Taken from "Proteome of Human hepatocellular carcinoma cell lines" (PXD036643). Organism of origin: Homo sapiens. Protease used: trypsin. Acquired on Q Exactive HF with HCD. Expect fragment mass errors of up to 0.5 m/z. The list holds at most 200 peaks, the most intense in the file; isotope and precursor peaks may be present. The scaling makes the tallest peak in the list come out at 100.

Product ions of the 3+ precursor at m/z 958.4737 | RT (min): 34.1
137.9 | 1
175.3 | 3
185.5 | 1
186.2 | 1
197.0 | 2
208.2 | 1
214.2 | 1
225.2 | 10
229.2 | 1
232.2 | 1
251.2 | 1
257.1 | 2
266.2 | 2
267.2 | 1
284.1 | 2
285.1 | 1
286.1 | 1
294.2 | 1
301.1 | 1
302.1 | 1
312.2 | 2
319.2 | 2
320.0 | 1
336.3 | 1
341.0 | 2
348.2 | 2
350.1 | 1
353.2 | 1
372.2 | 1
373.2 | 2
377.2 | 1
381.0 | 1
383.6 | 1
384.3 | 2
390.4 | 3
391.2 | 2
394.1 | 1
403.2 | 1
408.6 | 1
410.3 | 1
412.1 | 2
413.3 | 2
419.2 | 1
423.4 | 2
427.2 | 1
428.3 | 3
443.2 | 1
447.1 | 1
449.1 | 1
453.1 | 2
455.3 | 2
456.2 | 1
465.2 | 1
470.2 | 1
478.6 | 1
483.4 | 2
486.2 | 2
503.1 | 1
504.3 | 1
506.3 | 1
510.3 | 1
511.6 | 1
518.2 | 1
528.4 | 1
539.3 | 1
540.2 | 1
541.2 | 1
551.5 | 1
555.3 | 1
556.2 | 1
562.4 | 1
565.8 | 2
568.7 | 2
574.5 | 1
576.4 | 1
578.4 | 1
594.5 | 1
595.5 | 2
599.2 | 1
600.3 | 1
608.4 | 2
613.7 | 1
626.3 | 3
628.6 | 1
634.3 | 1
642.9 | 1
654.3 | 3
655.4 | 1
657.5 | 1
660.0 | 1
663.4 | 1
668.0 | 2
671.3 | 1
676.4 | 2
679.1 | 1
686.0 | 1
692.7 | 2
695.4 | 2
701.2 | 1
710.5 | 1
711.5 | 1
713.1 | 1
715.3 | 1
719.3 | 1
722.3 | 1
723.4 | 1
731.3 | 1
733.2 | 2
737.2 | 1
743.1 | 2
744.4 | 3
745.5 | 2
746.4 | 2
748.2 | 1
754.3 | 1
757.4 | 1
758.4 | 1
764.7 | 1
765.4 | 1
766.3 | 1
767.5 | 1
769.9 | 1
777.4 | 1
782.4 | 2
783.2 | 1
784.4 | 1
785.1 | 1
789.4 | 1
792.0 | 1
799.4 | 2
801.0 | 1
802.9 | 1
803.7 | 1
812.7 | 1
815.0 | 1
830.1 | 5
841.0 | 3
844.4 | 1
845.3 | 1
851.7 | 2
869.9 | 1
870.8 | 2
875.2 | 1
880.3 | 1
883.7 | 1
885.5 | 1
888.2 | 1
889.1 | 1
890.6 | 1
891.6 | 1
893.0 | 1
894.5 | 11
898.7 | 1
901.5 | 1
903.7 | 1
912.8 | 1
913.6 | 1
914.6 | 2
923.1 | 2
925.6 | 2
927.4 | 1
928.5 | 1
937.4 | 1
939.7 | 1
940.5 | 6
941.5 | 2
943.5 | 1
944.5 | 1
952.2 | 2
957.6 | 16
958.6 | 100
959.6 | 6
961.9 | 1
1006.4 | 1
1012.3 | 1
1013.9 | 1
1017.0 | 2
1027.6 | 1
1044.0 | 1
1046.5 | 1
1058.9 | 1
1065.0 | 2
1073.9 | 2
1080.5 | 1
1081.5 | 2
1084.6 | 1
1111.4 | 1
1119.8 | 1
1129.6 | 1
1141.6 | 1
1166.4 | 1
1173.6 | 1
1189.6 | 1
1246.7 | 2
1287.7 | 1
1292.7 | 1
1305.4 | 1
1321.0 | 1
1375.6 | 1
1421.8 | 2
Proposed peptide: SHSENVSQHPLHVEVLHSEIMAHQK 99%
Chemical formula: C123H193N39O39S
Matched intensity: 8%
Bonds covered: 11 of 24
Protein match: E3 ubiquitin-protein ligase UBR1 (UBR1, Q8IWV7)
Location: 288-312
Measured neutral mass: 2872.399 Da
Matched peaks:
* 225.2 = b2
* 654.3 = b6
* 841.0 = b15++
* 483.4 = y4
* 412.1 = y3
* 1421.8 = y12
* 312.2 = b3
* 711.5 = y12++
* 1006.4 = b9
* 943.5 = y8
* 1080.5 = y9
* 1292.7 = y11
* 655.4 = b6 13C